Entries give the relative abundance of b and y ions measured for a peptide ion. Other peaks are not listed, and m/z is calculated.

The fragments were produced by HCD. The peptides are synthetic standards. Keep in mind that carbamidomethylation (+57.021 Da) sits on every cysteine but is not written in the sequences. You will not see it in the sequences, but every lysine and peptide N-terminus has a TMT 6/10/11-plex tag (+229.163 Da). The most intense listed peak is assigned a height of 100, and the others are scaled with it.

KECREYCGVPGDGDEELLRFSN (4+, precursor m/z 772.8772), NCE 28
133.061 (rel. 7) = y1
220.093 (rel. 5) = y2
367.161 (rel. 4) = y3
375.219 (rel. 2) = y6²⁺
514.592 (rel. 9) = b8³⁺
523.262 (rel. 16) = y4
547.615 (rel. 51) = b9³⁺
579.965 (rel. 5) = b10³⁺
598.973 (rel. 5) = b11³⁺
636.346 (rel. 24) = y5
637.315 (rel. 35) = b12³⁺
656.322 (rel. 5) = b13³⁺
694.664 (rel. 25) = b14³⁺
724.836 (rel. 58) = y13²⁺
737.679 (rel. 27) = b15³⁺
738.336 (rel. 15) = y19³⁺
749.430 (rel. 22) = y6
771.384 (rel. 20) = b8²⁺
780.693 (rel. 38) = b16³⁺
818.387 (rel. 13) = b17³⁺
820.918 (rel. 100) = b9²⁺
856.082 (rel. 4) = b18³⁺
878.473 (rel. 13) = y7
897.955 (rel. 4) = b11²⁺
908.116 (rel. 9) = b19³⁺
955.469 (rel. 7) = b12²⁺
957.139 (rel. 5) = b20³⁺
983.979 (rel. 4) = b13²⁺
986.149 (rel. 9) = b21³⁺
1007.516 (rel. 9) = y8
1041.493 (rel. 7) = b14²⁺
1106.014 (rel. 4) = b15²⁺
1122.543 (rel. 2) = y9
1170.536 (rel. 7) = b16²⁺
1179.564 (rel. 5) = y10
1351.612 (rel. 4) = y12
1448.665 (rel. 7) = y13

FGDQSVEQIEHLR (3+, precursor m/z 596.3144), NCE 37
175.119 (rel. 30) = y1
213.135 (rel. 9) = y3²⁺
277.656 (rel. 2) = y4²⁺
288.203 (rel. 18) = y2
334.198 (rel. 5) = y5²⁺
377.239 (rel. 11) = b1
398.227 (rel. 2) = y6²⁺
425.262 (rel. 44) = y3
434.260 (rel. 14) = b2
462.749 (rel. 3) = y7²⁺
512.283 (rel. 2) = y8²⁺
549.287 (rel. 91) = b3
554.305 (rel. 63) = y4
667.389 (rel. 56) = y5
677.346 (rel. 67) = b4
750.370 (rel. 3) = b11²⁺
764.378 (rel. 100) = b5
795.447 (rel. 50) = y6
863.446 (rel. 23) = b6
924.490 (rel. 73) = y7
992.489 (rel. 18) = b7
1023.558 (rel. 10) = y8
1110.590 (rel. 5) = y9
1120.547 (rel. 8) = b8
1362.674 (rel. 2) = b10

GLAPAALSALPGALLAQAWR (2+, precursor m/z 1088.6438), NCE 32
175.119 (rel. 10) = y1
287.192 (rel. 14) = b1
361.198 (rel. 3) = y2
400.276 (rel. 55) = b2
432.235 (rel. 4) = y3
471.313 (rel. 100) = b3
560.294 (rel. 3) = y4
568.366 (rel. 3) = b4
631.331 (rel. 4) = y5
639.403 (rel. 14) = b5
710.440 (rel. 19) = b6
744.415 (rel. 3) = y6
823.524 (rel. 12) = b7
857.499 (rel. 2) = y7
910.556 (rel. 7) = b8
928.536 (rel. 1) = y8
981.593 (rel. 11) = b9
985.558 (rel. 2) = y9
1082.611 (rel. 35) = y10
1094.677 (rel. 20) = b10
1195.695 (rel. 6) = y11
1266.732 (rel. 5) = y12
1353.764 (rel. 10) = y13
1466.848 (rel. 4) = y14
1537.885 (rel. 2) = y15
1705.975 (rel. 7) = y17
1777.012 (rel. 1) = y18